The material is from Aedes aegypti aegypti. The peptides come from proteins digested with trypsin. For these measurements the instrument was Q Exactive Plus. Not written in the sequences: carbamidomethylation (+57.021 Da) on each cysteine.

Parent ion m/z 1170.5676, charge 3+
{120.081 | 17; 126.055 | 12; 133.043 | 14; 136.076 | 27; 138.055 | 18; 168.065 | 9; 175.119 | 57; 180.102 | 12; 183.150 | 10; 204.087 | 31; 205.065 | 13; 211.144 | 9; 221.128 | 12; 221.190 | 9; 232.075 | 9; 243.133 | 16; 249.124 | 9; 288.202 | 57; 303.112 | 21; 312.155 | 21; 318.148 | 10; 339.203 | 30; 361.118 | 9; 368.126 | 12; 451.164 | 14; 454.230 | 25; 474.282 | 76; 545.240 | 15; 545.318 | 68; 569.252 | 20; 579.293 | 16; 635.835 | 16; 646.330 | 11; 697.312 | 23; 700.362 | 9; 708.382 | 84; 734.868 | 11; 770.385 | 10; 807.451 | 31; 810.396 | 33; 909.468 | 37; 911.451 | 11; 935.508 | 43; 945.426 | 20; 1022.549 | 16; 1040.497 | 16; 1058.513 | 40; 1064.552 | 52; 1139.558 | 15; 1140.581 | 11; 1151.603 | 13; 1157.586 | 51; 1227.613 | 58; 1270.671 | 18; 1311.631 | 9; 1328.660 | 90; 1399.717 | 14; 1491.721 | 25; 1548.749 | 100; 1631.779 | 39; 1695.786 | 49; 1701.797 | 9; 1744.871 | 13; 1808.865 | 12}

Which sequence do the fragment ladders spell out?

Precursor m/z = 1170.5676, charge = 3+, neutral mass = 3508.681 Da.

Here is the y series, read from the C-terminus and starting from water plus a proton (19.018):
y1 175.119: +156.101 = R
y2 288.202: +113.083 = L/I
y3 474.282: +186.080 = W
y4 545.318: +71.036 = A
y5 708.382: +163.064 = Y
y6 807.451: +99.069 = V
y7 935.508: +128.057 = Q
y8 1064.552: +129.044 = E
y9 1227.613: +163.061 = Y
y10 1328.660: +101.047 = T
y11 1491.721: +163.061 = Y
y12 1548.749: +57.028 = G
y13 1695.786: +147.037 = M(+15.99)
y14 1808.865: +113.079 = L/I
Last y ion to whole peptide (MH+): 1700.82 = an unassigned stretch

We read the b series from the N-terminus, starting from a proton (1.007):
b2 249.124: +248.117 = possibly F + T (order not shown)
b? 945.426: +696.302 = an unassigned stretch
b? 1058.513: +113.087 = L/I
b? 1157.586: +99.073 = V
b? 1270.671: +113.085 = L/I
b? 1399.717: +129.046 = E

Given the precursor mass, the b ion at 1399.717 and the y ion at 1808.865 break bonds that are 302.11 apart: an unassigned stretch

Result: [gap 248.117][gap 696.302]LVLE[gap 302.11]LM[Oxidation]GYTYEQVYAWLR, incomplete where a mass is shown. Leu and Ile weigh the same, so both are written L.

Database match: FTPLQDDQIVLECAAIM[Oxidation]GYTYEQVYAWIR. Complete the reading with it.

248.117 Da is FT, whose residues add up to 248.116.
696.302 Da is PLQDDQ, whose residues add up to 696.308.
302.11 Da is C[Carbamidomethyl]AA, whose residues add up to 302.105.
Whole peptide: calculated 3508.668 Da, measured 3508.681.

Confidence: firm
Fragment annotation: 175.119 -> y1 | 288.202 -> y2 | 474.282 -> y3 | 545.318 -> y4 | 708.382 -> y5 | 807.451 -> y6 | 935.508 -> y7 | 1064.552 -> y8 | 1227.613 -> y9 | 1328.660 -> y10 | 1491.721 -> y11 | 1548.749 -> y12 | 1695.786 -> y13 | 1808.865 -> y14 | 249.124 -> b2 | 945.426 -> b8 | 1058.513 -> b9 | 1157.586 -> b10 | 1270.671 -> b11 | 1399.717 -> b12 | 1311.631 -> y10-NH3 | 1631.779 -> y13-CH4SO | 1744.871 -> y14-CH4SO | 1040.497 -> b9-H2O | 221.128 -> a2 | 183.150 -> internal-PL-CO | 205.065 -> internal-M[Oxidation]G | 211.144 -> internal-PL | 232.075 -> internal-CA | 243.133 -> internal-LE | 303.112 -> internal-CAA | 318.148 -> internal-IM[Oxidation]G | 339.203 -> internal-PLQ | 361.118 -> internal-ECA | 368.126 -> internal-M[Oxidation]GY | 454.230 -> internal-PLQD | 569.252 -> internal-PLQDD | 697.312 -> internal-PLQDDQ | 120.081 -> F immonium | 133.043 -> C(cam) immonium | 136.076 -> Y immonium